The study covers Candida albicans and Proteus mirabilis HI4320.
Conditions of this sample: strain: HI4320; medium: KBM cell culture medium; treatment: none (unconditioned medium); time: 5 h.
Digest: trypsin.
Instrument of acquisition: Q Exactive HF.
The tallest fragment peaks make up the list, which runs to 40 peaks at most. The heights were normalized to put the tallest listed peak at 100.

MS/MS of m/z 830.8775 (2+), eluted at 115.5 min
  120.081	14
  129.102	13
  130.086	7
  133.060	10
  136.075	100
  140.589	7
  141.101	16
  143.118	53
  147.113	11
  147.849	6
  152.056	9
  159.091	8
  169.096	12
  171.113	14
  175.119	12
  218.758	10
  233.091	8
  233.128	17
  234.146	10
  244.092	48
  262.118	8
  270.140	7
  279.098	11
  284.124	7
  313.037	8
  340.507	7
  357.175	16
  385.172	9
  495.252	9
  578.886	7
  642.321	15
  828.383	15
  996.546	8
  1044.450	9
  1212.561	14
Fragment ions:
- 147.11: y1 +K
- 234.15: y2 +S
- 495.25: y4 +NF
- 642.32: y5 +F
- 828.38: y7 +GE
- 1044.45: y9 +TD
- 1212.56: y11 +PA
- 171.11: b2 +GL
- 129.10: y1-H2O
- 130.09: y1-NH3
- 143.12: a2
- 141.10: PA-CO internal
- 169.10: PA internal
- 262.12: FN internal
- 279.10: YD internal
- 284.12: DPA internal
- 385.17: DPAT internal
- 120.08: imm(F)
- 136.08: imm(Y)
Sequence: GLYDPATDGEFNFSK
ID confidence: 0.99
PTMs: none
Formula: C75H105N17O26
Mass error: -0.7 ppm
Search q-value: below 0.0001
Source protein: Dipeptidase (PMI0803, B4ET72)
Residues: 241-255
Neutral mass: 1659.740 Da
Stretches of unproven order: G1-L2, Y3-D4, P5-A6, T7-D8, G9-E10, N12-F13